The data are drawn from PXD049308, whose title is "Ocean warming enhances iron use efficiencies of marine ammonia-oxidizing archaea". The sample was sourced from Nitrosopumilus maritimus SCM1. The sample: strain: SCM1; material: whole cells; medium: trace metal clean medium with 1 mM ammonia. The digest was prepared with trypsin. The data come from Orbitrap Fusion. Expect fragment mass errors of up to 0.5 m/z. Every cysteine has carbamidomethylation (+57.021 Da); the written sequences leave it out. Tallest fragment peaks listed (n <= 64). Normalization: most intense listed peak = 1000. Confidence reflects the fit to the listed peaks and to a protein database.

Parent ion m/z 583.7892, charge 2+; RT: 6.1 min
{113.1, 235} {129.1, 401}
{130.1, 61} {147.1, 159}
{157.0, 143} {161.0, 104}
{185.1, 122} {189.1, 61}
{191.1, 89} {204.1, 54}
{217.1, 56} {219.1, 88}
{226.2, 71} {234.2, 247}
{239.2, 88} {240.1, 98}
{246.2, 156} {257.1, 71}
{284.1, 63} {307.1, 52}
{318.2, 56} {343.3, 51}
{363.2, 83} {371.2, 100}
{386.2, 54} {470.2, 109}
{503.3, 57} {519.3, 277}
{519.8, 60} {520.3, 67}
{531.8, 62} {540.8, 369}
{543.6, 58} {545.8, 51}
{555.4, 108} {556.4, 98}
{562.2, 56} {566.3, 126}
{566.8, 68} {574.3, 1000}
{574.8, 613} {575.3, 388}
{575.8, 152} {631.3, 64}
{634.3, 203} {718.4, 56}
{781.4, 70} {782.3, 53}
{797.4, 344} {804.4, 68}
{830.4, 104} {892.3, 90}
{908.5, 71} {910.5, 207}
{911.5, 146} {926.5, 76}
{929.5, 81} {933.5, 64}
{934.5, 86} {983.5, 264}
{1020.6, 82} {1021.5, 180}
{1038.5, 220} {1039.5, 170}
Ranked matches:
* KQEFDGVESK - 99%
Chemical formula: C50H79N13O19
Error: +2.0 ppm
Matched intensity: 44%
Source protein: Gins51 C-terminal domain-containing protein (Nmar_1789, A9A3Y5)
Residues: 45-54
Organism: Nitrosopumilus maritimus
Observed mass: 1165.564 Da
Stretches of unproven order: G6-V7
Peak annotations: 147.1 y1+ | 234.2 y2+ | 363.2 y3+ | 519.3 y5+ | 634.3 y6+ | 781.4 y7+ | 910.5 y8+ | 1038.5 y9+ | 519.8 y9++ | 257.1 b2+ | 386.2 b3+ | 804.4 b7+ | 933.5 b8+ | 1020.6 b9+ | 129.1 y1-H2O+ | 217.1 y2-NH3+ | 1021.5 y9-NH3+ | 239.2 b2-H2O+ | 240.1 b2-NH3+ | 631.3 b5-NH3+ | 574.3 prec-H2O++ | 911.5 y8+ isotope | 1039.5 y9+ isotope